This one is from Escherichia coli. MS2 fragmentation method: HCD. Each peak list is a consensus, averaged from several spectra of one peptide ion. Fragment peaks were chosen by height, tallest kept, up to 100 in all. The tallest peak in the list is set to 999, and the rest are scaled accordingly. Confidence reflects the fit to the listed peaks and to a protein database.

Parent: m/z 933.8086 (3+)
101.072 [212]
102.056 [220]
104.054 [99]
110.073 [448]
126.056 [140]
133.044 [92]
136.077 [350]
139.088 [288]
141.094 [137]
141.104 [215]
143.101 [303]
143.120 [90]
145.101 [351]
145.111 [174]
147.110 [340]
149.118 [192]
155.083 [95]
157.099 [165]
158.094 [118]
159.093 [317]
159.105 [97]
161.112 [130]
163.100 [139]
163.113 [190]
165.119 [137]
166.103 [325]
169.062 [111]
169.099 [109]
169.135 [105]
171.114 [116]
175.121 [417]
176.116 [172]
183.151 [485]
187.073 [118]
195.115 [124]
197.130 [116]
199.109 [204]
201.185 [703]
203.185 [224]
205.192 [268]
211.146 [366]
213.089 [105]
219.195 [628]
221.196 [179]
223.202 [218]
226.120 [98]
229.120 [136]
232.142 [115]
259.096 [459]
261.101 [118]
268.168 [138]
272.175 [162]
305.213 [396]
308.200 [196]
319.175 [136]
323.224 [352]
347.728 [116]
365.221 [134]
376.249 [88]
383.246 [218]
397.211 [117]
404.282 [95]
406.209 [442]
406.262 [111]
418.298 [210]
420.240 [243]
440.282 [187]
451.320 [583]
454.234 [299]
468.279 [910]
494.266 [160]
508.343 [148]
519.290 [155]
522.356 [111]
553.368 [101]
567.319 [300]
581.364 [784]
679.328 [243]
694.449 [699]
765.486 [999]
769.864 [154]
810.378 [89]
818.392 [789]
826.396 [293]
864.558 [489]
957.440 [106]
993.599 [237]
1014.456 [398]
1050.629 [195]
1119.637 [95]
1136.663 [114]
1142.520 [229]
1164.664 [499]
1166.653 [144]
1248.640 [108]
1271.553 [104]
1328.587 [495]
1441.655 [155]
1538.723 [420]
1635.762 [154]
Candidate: [+304.2054]-YILAVEGNPPLGEQGMFC[+57.0215]ISSGR
Est. probability: 0.99
Elemental formula: C116[13C]7H195N32[15N]O37S2; Calculated mass: 2798.4038 Da; Share of listed intensity explained: 55%; Source protein: Hydrogenase-1 small chain (hyaA, P69739); Protein positions: 116-138; Order taken from the database: none
Explained peaks: 175.121 y1+ | 232.142 y2+ | 319.175 y3+ | 406.209 y4+ | 519.290 y5+ | 679.328 y6+ | 826.396 y7+ | 957.440 y8+ | 1014.456 y9+ | 1142.520 y10+ | 1271.553 y11+ | 1328.587 y12+ | 1441.655 y13+ | 1538.723 y14+ | 769.864 y14++ | 1635.762 y15+ | 818.392 y15++ | 468.279 b1+ | 581.364 b2+ | 694.449 b3+ | 765.486 b4+ | 864.558 b5+ | 993.599 b6+ | 1050.629 b7+ | 1164.664 b8+ | 158.094 y1-NH3+ | 440.282 a1+ | 553.368 a2+ | 1136.663 a8+ | 143.120 internal AV-CO | 169.062 internal EG-H2O | 171.114 internal AV | 183.151 internal PL-CO | 187.073 internal EG | 195.115 internal PP | 211.146 internal PL | 229.120 internal VE | 268.168 internal PLG | 308.200 internal PPL | 365.221 internal PPLG | 397.211 internal PLGE | 494.266 internal PPLGE | 101.072 imm(Q) | 102.056 imm(E) | 104.054 imm(M) | 133.044 imm(C(cam)) | 136.077 imm(Y) | 305.213 intact tag